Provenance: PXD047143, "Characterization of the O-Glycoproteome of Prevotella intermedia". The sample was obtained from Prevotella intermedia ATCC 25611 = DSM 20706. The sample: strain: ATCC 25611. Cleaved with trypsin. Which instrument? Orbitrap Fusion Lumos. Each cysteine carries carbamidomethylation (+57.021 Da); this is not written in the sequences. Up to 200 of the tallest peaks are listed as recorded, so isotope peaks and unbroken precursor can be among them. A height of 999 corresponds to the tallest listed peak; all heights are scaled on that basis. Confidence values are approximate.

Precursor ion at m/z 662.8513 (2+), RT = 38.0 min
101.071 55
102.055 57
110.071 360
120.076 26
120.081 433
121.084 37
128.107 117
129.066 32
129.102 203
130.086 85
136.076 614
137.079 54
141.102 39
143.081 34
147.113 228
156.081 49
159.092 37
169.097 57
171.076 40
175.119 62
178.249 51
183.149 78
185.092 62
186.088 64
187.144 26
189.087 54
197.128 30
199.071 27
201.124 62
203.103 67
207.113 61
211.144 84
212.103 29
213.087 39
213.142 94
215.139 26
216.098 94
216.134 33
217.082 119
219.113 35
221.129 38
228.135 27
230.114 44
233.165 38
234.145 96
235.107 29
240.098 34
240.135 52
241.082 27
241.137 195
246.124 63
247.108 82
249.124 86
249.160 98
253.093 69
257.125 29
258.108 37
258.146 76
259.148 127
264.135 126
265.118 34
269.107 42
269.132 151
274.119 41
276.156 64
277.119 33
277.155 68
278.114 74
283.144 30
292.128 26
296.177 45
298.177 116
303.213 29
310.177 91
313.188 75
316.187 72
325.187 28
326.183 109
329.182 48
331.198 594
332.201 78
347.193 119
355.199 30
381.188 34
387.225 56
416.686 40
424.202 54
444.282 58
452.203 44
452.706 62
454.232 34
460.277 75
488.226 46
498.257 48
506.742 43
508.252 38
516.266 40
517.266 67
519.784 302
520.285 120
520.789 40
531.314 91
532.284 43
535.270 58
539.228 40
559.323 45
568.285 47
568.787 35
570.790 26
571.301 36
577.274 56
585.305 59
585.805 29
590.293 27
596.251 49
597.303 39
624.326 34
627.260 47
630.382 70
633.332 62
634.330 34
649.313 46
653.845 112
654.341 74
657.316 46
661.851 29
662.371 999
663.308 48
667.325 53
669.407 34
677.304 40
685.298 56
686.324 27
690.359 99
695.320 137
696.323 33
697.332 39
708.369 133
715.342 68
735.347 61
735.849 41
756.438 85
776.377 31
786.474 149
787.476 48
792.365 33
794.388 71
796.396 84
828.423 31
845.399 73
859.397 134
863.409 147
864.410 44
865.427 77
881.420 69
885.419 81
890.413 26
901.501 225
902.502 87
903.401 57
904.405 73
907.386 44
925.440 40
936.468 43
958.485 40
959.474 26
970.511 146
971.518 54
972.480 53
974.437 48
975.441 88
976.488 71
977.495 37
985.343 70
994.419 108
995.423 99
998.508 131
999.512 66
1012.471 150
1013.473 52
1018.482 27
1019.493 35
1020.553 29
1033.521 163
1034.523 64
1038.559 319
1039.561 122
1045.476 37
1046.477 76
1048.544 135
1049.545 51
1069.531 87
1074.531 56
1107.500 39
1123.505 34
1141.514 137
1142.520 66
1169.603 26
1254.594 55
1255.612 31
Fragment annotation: 110.07 [H immonium], 129.10 [y1-H2O], 130.09 [y1-NH3], 147.11 [y1], 216.13 [y2-H2O], 234.15 [y2], 259.15 [a2], 269.13 [b2-H2O], 298.18 [int. SLP], 313.19 [y3-H2O], 331.20 [y3], 332.20 [y3 iso1], 424.20 [b3], 444.28 [y4], 519.78 [y10^2], 520.29 [y10^2 iso1], 520.79 [y10^2 iso2], 531.31 [y5], 539.23 [b4], 596.25 [b5], 630.38 [y6], 653.85 [parent-H2O^2], 654.34 [parent-H2O^2 iso1], 667.33 [a6], 677.30 [b6-H2O], 695.32 [b6], 696.32 [b6 iso1], 776.38 [b7-H2O], 786.47 [y8], 787.48 [y8 iso1], 794.39 [b7], 863.41 [b8-H2O], 864.41 [b8-H2O iso1], 881.42 [b8], 901.50 [y9], 902.50 [y9 iso1], 976.49 [b9-H2O], 977.50 [b9-H2O iso1], 1020.55 [y10-H2O], 1038.56 [y10], 1039.56 [y10 iso1]
ID: (+26.02)-LM(+15.99)HDGVVSLPSK, probability 85%; else other, probability 15%
Error: +1.8 ppm
Cleavages seen: 10 of 11